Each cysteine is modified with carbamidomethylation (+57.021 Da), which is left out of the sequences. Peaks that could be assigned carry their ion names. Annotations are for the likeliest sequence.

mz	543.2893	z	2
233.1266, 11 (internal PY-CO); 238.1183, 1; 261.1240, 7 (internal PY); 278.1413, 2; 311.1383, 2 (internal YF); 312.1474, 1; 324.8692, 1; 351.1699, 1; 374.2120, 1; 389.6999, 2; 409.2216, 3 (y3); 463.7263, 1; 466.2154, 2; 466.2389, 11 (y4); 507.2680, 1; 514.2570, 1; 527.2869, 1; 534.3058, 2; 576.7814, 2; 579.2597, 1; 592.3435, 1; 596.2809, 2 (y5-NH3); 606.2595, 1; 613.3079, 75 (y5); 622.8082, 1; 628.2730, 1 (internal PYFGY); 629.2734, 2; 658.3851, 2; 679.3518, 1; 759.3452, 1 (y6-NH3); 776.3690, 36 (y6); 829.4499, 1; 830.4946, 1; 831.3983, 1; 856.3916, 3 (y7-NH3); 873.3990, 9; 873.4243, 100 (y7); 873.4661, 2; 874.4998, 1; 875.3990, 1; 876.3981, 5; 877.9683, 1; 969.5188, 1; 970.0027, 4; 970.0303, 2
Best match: VIPYFGYAR 50% / VLPYFGYAR 50%

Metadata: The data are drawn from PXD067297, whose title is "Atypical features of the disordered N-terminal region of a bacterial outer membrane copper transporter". Sample from Caulobacter vibrioides NA1000. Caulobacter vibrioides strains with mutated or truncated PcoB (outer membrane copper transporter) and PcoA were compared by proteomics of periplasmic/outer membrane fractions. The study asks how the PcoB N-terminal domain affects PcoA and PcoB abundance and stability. Sample details: strain: NA1000; medium: PYE. Peptides were produced with trypsin as the protease. Analysis was carried out on timsTOF Pro.